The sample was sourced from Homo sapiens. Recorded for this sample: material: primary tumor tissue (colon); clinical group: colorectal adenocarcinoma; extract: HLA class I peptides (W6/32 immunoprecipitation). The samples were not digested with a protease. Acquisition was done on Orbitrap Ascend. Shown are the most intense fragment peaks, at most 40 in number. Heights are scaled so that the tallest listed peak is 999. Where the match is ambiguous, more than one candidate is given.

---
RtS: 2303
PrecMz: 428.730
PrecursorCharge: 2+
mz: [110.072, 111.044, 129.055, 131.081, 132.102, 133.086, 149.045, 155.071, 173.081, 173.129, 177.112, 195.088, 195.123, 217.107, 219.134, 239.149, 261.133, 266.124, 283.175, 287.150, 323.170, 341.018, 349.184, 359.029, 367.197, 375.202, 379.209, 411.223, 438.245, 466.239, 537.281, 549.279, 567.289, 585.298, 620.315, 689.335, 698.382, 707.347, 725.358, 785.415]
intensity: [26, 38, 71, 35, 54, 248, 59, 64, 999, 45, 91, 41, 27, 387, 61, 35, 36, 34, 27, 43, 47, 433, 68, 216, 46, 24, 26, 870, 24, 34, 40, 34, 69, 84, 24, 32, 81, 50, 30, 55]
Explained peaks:
y1 +L 132.102
y2 +S 219.134
y6 585.298
y7 +I 698.382
y8 +S 785.415
b5 466.239
b6 +A 537.281
b8 +TS 725.358
y6-H2O 567.289
b7-H2O 620.315
b8-H2O 707.347
a2 131.081
a5 438.245
imm(H) 110.072
Match: ASIGHATSL
Match confidence: probable
Next best: none
PTMs: none
Chemical formula: C36H61N11O13
Share of listed intensity explained: 14%
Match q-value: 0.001
Taxon: Homo sapiens
Order taken from the database: G4-H5